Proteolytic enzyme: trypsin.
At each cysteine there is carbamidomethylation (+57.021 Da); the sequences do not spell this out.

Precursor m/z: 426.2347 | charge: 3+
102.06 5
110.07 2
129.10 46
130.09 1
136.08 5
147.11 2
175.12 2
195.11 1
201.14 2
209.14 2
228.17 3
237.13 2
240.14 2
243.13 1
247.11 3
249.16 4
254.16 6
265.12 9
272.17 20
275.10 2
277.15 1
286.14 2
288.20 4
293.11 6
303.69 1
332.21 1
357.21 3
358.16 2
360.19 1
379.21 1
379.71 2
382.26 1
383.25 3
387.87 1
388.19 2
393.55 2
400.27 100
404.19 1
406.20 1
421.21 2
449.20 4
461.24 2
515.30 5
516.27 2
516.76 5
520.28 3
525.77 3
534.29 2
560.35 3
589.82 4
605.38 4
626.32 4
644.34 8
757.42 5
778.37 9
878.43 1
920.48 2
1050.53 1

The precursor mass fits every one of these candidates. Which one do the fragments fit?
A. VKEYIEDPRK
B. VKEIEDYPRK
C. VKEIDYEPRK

(A)

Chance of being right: 99%
Peak labels: 400.27 y3; 129.10 y1-H2O; 265.12 int EY-CO; 644.34 y5; 293.11 int EY; 254.16 int PR; 757.42 y6; 515.30 y4; 102.06 imm. E; 136.08 imm. Y; 626.32 y5-H2O; 249.16 int YI-CO; 520.28 b4; 357.21 b3; 228.17 b2; 920.48 y7; 388.19 int EYI-H2O; 421.21 int KEY; 534.29 int KEYI; 147.11 y1; 358.16 int IED; 275.10 int EY-H2O; 379.21 y6++; 406.20 int EYI; 277.15 int YI; 130.09 y1-NH3; 243.13 int IE; 382.26 y3-H2O